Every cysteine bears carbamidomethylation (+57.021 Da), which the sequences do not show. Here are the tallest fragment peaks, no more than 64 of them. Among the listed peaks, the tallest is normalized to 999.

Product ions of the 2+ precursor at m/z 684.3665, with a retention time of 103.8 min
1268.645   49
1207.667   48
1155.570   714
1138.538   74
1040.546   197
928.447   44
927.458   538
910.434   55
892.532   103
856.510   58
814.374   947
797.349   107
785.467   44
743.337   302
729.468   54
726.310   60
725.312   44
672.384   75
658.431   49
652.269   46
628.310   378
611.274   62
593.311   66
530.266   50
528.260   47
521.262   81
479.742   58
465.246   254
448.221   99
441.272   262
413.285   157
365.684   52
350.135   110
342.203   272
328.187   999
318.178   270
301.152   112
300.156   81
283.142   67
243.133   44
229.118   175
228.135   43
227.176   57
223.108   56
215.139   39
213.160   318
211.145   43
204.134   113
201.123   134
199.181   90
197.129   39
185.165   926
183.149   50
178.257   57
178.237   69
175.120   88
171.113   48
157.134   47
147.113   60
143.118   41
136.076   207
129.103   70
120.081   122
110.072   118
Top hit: VIDLIADYFNGK, probability 0.99
PTMs: none
Chemical formula: C64H98N14O19
Theoretical neutral mass: 1366.7133 Da
Error: +3.8 ppm
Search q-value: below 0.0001
Neutral mass: 1366.718 Da
Stretches of unproven order: none
Assigned peaks:
b3: 328.187
y7: 814.374
a2: 185.165
y10: 1155.570
y8: 927.458
y5: 628.310
b2: 213.160
y6: 743.337
IDL internal: 342.203
y3: 318.178
b4: 441.272
y4: 465.246
immonium Y: 136.076
y9: 1040.546
ID internal: 229.118
ID-CO internal: 201.123
immonium F: 120.081
y2: 204.134
y3-NH3: 301.152
ADY internal: 350.135
y7-NH3: 797.349
y4-NH3: 448.221
LI-CO internal: 199.181
IAD internal: 300.156
y10-NH3: 1138.538
y1-H2O: 129.103
y6-NH3: 726.310
y1: 147.113
LI internal: 227.176
y8-NH3: 910.434
y11: 1268.645

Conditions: This one is from Moorella thermoacetica ATCC 39073. The sample: strain: ATCC 39073. The digesting enzyme was trypsin. For these measurements the instrument was Orbitrap Fusion Lumos and fragmentation was done by HCD.